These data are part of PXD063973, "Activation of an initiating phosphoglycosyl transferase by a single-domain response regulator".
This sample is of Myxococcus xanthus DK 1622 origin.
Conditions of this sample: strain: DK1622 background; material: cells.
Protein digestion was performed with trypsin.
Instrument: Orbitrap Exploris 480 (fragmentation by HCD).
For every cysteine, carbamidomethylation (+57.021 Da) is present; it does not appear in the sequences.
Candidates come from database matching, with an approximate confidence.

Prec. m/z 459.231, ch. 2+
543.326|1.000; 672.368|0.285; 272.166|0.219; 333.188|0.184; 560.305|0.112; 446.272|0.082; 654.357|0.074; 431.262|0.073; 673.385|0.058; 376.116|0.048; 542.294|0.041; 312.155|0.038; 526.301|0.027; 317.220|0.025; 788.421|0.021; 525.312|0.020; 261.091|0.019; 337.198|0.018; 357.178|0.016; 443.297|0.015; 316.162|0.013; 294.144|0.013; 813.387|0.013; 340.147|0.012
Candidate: EDIENLGK - 90%
Molecular formula: C38H64N10O16
Calculated monoisotopic mass: 916.4502 Da
Explained intensity: 15%
Bond coverage: 5 of 7
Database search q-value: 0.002
Protein's organism: Myxococcus xanthus
Residues whose order the peaks leave open: L6-K8
Labelled peaks:
543.326|1.000 [unassigned]; 672.368|0.285 [unassigned]; 272.166|0.219 [unassigned]; 333.188|0.184 [unassigned]; 560.305|0.112 [y5+]; 446.272|0.082 [unassigned]; 654.357|0.074 [unassigned]; 431.262|0.073 [y4+]; 673.385|0.058 [y6+]; 376.116|0.048 [unassigned]; 542.294|0.041 [y5-H2O+]; 312.155|0.038 [unassigned]; 526.301|0.027 [unassigned]; 317.220|0.025 [y3+]; 788.421|0.021 [y7+]; 525.312|0.020 [unassigned]; 261.091|0.019 [unassigned]; 337.198|0.018 [y6++]; 357.178|0.016 [unassigned]; 443.297|0.015 [unassigned]; 316.162|0.013 [unassigned]; 294.144|0.013 [unassigned]; 813.387|0.013 [unassigned]; 340.147|0.012 [b3-H2O+]
Likely co-fragmented peptide: DMEPIGTR (2+), giving y3+ 333.188, b3+ 376.116, y4+ 446.272, y5+ 543.326, y6+ 672.368